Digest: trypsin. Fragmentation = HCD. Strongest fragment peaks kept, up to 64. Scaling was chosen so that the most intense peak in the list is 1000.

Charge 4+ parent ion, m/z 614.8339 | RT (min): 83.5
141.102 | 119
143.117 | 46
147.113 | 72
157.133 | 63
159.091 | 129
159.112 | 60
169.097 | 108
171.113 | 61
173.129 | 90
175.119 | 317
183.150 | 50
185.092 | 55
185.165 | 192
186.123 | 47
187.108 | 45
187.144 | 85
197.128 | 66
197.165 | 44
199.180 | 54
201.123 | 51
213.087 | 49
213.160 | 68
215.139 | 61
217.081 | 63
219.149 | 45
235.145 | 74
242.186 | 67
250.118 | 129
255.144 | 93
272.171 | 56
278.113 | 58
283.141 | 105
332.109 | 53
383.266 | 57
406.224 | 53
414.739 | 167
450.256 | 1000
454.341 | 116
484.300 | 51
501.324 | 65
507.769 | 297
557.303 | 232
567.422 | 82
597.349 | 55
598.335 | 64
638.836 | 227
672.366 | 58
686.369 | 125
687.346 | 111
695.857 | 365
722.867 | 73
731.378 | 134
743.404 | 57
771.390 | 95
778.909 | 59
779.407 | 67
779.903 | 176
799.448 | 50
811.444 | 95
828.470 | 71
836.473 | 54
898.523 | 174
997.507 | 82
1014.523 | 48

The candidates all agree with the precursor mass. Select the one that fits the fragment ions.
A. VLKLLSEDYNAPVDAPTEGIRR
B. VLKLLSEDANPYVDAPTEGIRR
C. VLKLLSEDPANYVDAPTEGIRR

Choice C (VLKLLSEDPANYVDAPTEGIRR).

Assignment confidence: 99%
Peak annotations:
y1 175.119
y4 501.324
y7 828.470
y7^2 414.739
y8^2 450.256
y9 1014.523
y9^2 507.769
y10^2 557.303
y11^2 638.836
y12^2 695.857
y13^2 731.378
y14^2 779.903
b2 213.160
b4 454.341
b5 567.422
b8 898.523
b12^2 672.366
b14^2 779.407
y4-NH3 484.300
y7-NH3 811.444
y7-NH3^2 406.224
y9-NH3 997.507
y12-NH3^2 687.346
y13-NH3^2 722.867
y14-NH3^2 771.390
a2 185.165
PA-CO internal 141.102
GI-CO internal 143.117
PA internal 169.097
GI internal 171.113
LS-CO internal 173.129
DP-CO internal 185.092
LS internal 201.123
DP internal 213.087
SE internal 217.081
LK internal 242.186
NY-CO internal 250.118
NY internal 278.113
PAN internal 283.141
SED internal 332.109